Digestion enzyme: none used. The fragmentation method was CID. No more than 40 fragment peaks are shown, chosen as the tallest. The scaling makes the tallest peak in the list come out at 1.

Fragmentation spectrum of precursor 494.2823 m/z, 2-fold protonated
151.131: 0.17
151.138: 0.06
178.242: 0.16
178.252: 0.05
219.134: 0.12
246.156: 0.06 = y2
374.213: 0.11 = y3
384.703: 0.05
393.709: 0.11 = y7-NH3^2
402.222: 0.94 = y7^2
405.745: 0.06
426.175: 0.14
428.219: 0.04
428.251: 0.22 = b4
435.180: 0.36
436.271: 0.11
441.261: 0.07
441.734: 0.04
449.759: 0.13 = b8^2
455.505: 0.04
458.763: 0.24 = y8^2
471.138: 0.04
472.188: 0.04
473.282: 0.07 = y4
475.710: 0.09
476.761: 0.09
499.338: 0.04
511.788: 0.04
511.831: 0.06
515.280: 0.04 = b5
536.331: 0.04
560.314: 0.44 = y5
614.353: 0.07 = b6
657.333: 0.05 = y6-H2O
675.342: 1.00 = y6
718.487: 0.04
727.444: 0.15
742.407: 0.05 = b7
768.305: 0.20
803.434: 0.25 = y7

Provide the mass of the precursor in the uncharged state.
A neutral mass of 986.550 Da follows from (m/z − 1.00728) × 2.

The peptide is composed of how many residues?
9 residues long.

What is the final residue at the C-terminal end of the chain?
Alanine [A].

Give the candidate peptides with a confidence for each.
ALKDSVQRA, 0.99

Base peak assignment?
The peak at m/z 675.342 is the ion y6, which here means the last 6 residues (DSVQRA), charge 1+.

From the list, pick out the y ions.
y2, y3, y4, y5, y6, y7 and y8.

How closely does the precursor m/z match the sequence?
Calculated m/z 494.2827 implies an error of -0.9 ppm.